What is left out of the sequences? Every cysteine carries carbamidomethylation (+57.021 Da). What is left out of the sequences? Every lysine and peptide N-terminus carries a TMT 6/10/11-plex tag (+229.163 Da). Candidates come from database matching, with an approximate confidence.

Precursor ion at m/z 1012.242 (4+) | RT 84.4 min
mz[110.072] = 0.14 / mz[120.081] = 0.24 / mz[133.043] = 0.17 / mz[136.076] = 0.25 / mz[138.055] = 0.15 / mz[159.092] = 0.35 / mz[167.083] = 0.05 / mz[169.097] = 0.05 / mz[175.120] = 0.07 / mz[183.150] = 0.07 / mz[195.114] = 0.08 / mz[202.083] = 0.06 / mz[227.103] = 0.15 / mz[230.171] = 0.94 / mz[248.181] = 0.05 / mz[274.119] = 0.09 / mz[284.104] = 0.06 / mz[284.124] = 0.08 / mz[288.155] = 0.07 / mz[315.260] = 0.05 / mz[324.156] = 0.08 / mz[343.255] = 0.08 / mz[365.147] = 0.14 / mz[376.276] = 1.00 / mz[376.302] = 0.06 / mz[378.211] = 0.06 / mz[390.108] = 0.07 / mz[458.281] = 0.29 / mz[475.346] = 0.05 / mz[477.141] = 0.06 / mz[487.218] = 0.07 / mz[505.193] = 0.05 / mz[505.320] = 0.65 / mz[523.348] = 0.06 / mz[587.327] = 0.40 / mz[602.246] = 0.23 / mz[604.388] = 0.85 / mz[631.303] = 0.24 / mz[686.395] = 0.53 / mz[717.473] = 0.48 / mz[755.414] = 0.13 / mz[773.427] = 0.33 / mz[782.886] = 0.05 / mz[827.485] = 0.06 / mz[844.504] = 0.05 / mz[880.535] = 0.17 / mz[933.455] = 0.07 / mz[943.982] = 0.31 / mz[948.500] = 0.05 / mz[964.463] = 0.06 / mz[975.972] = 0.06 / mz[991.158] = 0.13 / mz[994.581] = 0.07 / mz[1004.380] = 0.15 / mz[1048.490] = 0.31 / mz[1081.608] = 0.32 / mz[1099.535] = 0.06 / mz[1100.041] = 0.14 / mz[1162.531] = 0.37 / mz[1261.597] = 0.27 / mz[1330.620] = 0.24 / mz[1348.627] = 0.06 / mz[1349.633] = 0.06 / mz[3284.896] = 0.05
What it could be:
#1 IDEVSCDNVSISWNPPEYDGGCQISNYIVEK	0.99
Mods: only the fixed ones | Elemental formula: C170[13C]8H271N41[15N]2O60S2 | Calculated mass: 4044.9127 Da | Intensity explained: 80% | Backbone bonds with an ion: 18 of 30 | Protein: Titin (Ttn, A2ASS6) | Measured neutral mass: 4044.939 Da | Residues whose order the peaks leave open: I11-N14, P15-I24
Annotated peaks:
C(cam) immonium: 133.043
Y immonium: 136.076
W immonium: 159.092
PP internal: 195.114
SN internal: 202.083
PE internal: 227.103
cleaved tag: 230.171
SW internal: 274.119
SIS internal: 288.155
a1: 315.260
PPE internal: 324.156
b1: 343.255
SNY internal: 365.147
y1: 376.276
CDN internal: 390.108
b2: 458.281
SCDN internal: 477.141
PPEY internal: 487.218
PEYD internal: 505.193
y2: 505.320
b3: 587.327
PPEYD internal: 602.246
y3: 604.388
b4: 686.395
y4: 717.473
b5-H2O: 755.414
b5: 773.427
y5: 880.535
b6: 933.455
y6: 994.581
b7: 1048.490
y7: 1081.608
y17^2+: 1099.535
y17^2+ isotope: 1100.041
b8: 1162.531
b9: 1261.597
b10-H2O: 1330.620
b10: 1348.627
b10 isotope: 1349.633

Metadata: Organism(s): Mus musculus. The enzyme used for digestion was trypsin. Note that the instrument was Q Exactive HF.